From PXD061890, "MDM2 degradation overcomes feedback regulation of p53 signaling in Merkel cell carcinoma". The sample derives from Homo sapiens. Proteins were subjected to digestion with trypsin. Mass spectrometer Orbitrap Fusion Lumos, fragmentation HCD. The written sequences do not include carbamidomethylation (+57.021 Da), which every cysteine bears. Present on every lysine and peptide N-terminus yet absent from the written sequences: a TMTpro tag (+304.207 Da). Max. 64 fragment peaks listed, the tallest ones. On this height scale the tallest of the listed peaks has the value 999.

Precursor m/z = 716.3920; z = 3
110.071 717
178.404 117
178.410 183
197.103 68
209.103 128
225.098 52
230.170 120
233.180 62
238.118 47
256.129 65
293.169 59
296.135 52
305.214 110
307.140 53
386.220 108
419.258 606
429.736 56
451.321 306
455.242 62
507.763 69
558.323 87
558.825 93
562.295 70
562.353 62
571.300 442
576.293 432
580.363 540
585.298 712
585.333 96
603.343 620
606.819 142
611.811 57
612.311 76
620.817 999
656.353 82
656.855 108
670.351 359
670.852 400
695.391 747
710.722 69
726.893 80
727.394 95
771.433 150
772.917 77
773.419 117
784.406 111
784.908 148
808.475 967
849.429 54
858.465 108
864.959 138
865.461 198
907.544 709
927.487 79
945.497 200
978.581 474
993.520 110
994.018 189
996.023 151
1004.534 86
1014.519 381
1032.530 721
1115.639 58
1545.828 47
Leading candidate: NPSPASSSHAVLDEK, near certain
Chemical formula: C80[13C]14H153N21[15N]4O31
Monoisotopic mass: 2146.1515 Da
Explained intensity: 84%
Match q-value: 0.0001
Protein's organism: Homo sapiens
Observed mass: 2146.154 Da
What each peak is:
451.32 → y1
580.36 → y2
695.39 → y3
808.48 → y4
907.54 → y5
978.58 → y6
1115.64 → y7
558.32 → y7++
772.92 → y12++
864.96 → y14++
419.26 → b1
603.34 → b3
771.43 → b5
858.47 → b6
945.50 → b7
1032.53 → b8
585.30 → b9++
620.82 → b10++
670.35 → b11++
726.89 → b12++
784.41 → b13++
562.35 → y2-H2O
585.33 → b3-H2O
927.49 → b7-H2O
1014.52 → b8-H2O
576.29 → b9-H2O++
611.81 → b10-H2O++
1004.53 → a8
710.72 → prec-NH3+++
197.10 → SH-CO internal
209.10 → HA internal
225.10 → SH internal
238.12 → SPA-H2O internal
256.13 → SPA internal
296.14 → SHA internal
110.07 → immonium H
305.21 → cleaved tag
558.83 → y7++ isotope
612.31 → b10-H2O++ isotope
670.85 → b11++ isotope
727.39 → b12++ isotope
773.42 → y12++ isotope
784.91 → b13++ isotope
865.46 → y14++ isotope